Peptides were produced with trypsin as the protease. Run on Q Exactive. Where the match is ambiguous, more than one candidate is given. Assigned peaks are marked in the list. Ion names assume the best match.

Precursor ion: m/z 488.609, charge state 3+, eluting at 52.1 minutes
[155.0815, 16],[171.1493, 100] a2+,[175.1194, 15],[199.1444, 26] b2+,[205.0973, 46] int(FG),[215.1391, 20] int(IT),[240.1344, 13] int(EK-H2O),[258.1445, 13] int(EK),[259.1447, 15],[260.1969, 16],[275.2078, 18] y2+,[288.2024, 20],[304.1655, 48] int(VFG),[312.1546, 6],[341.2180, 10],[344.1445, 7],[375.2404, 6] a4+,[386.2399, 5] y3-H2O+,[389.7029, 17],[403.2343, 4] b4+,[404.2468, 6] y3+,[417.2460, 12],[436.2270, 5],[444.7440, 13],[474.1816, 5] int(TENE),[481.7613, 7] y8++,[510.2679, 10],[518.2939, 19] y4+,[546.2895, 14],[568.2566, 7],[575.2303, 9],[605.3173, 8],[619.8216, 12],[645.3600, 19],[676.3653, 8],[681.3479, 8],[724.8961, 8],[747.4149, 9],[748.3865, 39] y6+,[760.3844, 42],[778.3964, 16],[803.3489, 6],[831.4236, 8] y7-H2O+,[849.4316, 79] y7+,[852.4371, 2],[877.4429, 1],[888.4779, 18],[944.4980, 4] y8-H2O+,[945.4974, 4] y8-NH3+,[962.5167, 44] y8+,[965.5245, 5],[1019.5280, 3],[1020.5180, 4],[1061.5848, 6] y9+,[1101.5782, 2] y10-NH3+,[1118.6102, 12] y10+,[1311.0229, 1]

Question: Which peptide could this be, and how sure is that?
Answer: VVFGVITTENEKK [firm]

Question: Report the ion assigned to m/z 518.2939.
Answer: mz=518.2939; ion=y4+; description=the last 4 residues (NEKK), charge 1+

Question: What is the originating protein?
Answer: Complement C3 (LOC106595495, A0A1S3QRL5), residues 285 to 297 (other genes whose proteins hold it: 2).